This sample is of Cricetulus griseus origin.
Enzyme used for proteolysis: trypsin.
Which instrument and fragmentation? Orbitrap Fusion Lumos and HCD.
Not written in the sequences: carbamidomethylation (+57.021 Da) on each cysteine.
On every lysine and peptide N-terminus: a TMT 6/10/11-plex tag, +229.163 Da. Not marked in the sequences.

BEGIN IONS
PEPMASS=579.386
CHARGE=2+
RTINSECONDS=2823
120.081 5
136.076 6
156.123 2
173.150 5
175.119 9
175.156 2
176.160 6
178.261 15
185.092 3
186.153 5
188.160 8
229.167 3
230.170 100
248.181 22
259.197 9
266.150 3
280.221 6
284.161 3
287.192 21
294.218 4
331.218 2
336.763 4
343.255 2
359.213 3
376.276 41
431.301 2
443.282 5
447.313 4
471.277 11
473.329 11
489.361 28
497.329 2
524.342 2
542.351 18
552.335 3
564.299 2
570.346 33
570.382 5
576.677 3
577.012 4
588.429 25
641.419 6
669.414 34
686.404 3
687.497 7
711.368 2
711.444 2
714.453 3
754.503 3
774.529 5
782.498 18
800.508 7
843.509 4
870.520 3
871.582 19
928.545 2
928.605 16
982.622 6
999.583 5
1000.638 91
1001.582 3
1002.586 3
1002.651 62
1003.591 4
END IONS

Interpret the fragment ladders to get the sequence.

The precursor ion (m/z 579.386, charge 2+) has a neutral mass of 1156.757 Da.

From a start of water plus a proton (19.018), the y ions read from the C-terminal end:
y1 376.276: +357.258 = K(+229.16)
y2 489.361: +113.085 = L/I
y3 588.429: +99.068 = V
y4 687.497: +99.068 = V
y5 774.529: +87.032 = S
y6 871.582: +97.053 = P
Taking the last y ion from MH+ leaves 286.18 = G with the terminal +229.16

In the b series, reading runs from the N-terminus and begins at a proton (1.007):
b1 287.192: +286.185 = G with the terminal +229.16
b3 471.277: +184.085 = a gap that fits P + S (order open)
b4 570.346: +99.069 = V
b5 669.414: +99.068 = V
b6 782.498: +113.084 = L/I
Subtracting water and the last b ion from MH+: 357.26 = K(+229.16)

So the match is GPSVVLK, and its mass works out to 1156.759 Da. Note that the steps do not separate L from I.

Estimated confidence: 0.99
Interpreted peaks: tag ion 230.170, a1 259.197, internal-PSV-18 266.150, internal-PSV 284.161, b1 287.192, y1 376.276, a3 443.282, b3 471.277, y2 489.361, a4 542.351, b4-18 552.335, b4 570.346, parent-18(2+) 570.382, y3 588.429, a5 641.419, b5 669.414, y4 687.497, a6 754.503, y5 774.529, b6 782.498, y6 871.582